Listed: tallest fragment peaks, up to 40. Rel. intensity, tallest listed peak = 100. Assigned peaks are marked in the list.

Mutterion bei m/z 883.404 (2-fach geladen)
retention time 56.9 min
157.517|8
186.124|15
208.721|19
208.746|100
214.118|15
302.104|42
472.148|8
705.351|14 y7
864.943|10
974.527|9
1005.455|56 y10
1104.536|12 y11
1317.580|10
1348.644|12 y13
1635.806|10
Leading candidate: TNDSPFVGNEGDSVTAR
Assignment confidence: 90%
Other possibilities: -
Modified residues: none
Formula: C72H112N22O30
Calculated mass: 1764.7915 Da
Share of listed intensity explained: 28%
Bonds covered: 4 of 16
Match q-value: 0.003
Organism: Liquorilactobacillus hordei
Residues whose order the peaks leave open: T1-S4, P5-F6, G8-E10, G11-R17

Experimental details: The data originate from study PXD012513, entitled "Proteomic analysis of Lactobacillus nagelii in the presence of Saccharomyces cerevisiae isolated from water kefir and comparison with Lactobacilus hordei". Experimental condition: organism: Liquorilactobacillus hordei; strain: TMW 1.1822; material: whole culture cells; treatment: none (single culture); time: 10 hour; medium: water kefir medium. The proteins had been digested by trypsin. Spectra were recorded on Q Exactive HF using HCD fragmentation.